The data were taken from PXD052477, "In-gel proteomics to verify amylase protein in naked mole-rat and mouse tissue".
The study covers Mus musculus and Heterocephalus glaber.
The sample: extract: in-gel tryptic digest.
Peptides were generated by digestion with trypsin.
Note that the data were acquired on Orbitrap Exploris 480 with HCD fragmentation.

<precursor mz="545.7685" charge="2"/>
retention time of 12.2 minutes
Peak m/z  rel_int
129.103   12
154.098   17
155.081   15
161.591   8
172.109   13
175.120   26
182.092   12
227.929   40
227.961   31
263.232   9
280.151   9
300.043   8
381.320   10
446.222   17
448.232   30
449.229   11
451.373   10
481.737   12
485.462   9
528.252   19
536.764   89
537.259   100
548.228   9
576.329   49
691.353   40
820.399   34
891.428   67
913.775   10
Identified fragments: 172.11 -> a2, 175.12 -> y1, 182.09 -> b2-H2O, 280.15 -> y4-NH3^2+, 446.22 -> y7^2+, 448.23 -> y3, 481.74 -> y8^2+, 536.76 -> p-H2O^2+, 537.26 -> p-NH3^2+, 576.33 -> y4, 691.35 -> y5, 820.40 -> y6, 891.43 -> y7
Leading candidate: QAAEDKSWR 99%
Calculated mass: 1089.5203 Da
Matched intensity: 70%
Cleavages seen: 7 of 8
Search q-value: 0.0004